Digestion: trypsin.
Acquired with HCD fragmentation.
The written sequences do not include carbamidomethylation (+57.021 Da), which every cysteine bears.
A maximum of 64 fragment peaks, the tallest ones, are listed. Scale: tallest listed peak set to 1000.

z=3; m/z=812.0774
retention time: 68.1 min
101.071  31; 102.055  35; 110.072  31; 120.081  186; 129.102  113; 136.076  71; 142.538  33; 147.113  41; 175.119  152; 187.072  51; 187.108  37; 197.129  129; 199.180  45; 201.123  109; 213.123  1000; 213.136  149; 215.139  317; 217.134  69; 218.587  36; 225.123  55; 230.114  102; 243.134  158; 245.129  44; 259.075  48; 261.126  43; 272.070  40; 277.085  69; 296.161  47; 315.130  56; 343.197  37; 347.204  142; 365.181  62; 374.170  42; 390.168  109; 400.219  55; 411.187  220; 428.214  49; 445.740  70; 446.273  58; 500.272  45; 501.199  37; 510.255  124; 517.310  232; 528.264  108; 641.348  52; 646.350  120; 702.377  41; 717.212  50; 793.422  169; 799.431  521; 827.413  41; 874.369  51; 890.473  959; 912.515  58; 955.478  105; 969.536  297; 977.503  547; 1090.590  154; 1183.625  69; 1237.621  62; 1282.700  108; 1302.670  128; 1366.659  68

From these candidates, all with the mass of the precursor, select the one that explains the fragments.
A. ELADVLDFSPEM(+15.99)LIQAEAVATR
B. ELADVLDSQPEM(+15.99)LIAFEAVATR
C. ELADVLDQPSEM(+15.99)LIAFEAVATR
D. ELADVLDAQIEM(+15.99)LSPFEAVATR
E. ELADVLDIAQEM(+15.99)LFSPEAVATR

Answer D: ELADVLDAQIEM(+15.99)LSPFEAVATR. Count the b and y ions that match: 8 for A, 9 for B, 9 for C, 17 for D and 12 for E.

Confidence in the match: 99%
Ion assignments:
890.473  y8+
977.503  y9+
215.139  a2+
517.310  y5+
411.187  b4-H2O+
120.081  imm(F)
793.422  y7+
243.134  b2+
1090.590  y10+
175.119  y1+
347.204  y3+
1302.670  y12-CH4SO+
510.255  b5-H2O+
646.350  y6+
390.168  int. IEM(+15.99)
201.123  int. LS
528.264  b5+
955.478  b9+
445.740  y8++
277.085  int. EM(+15.99)
217.134  int. PF-CO
1366.659  y12+
1237.621  y11+
446.273  y4+
315.130  int. DAQ
225.123  b2-H2O+
641.348  b6+
187.072  int. AD
428.214  int. LDAQ
259.075  int. EM(+15.99)-H2O
296.161  b3-H2O+
500.272  a5+
245.129  int. PF
261.126  int. M(+15.99)L
374.170  int. PFE
827.413  b8+
343.197  int. AVAT
102.055  a1+
101.071  imm(Q)